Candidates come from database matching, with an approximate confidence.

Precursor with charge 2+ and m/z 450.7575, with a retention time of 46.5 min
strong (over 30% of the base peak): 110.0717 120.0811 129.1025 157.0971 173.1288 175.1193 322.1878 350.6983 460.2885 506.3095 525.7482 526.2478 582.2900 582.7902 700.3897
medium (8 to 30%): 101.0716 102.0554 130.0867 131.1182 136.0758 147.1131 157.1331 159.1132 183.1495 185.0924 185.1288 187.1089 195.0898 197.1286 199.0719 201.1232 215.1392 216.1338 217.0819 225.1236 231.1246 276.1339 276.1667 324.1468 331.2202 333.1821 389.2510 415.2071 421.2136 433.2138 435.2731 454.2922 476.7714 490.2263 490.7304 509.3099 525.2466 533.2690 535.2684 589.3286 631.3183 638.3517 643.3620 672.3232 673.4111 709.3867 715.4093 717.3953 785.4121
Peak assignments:
mz,ion
175.1193,y1
435.2731,y3
506.3095,y4
643.3620,y5
322.1878,y5 2+
700.3897,y6
350.6983,y6 2+
201.1232,b2
173.1288,a2
110.0717,immonium H
120.0811,immonium F
Best hit: SLGHAFIR
Confidence: 99%
Mods: none | Theoretical neutral mass: 899.4977 Da | Precursor error: +3.0 ppm | Intensity explained: 35% | Cleavages seen: 5 of 7 | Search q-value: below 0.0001 | Protein: Palmitoyl-protein thioesterase ABHD10, mitochondrial (Abhd10, Q6PE15) | Location: 93-100 | Order taken from the database: S1-L2, F6-I7

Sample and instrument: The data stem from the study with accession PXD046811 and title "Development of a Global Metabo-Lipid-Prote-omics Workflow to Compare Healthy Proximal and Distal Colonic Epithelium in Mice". The specimen is from Mus musculus. The sample: genotype: wild type; health: healthy. The protein sample was treated with trypsin for digestion. Mass spectrometer: Q Exactive HF-X. Fragmentation method: HCD.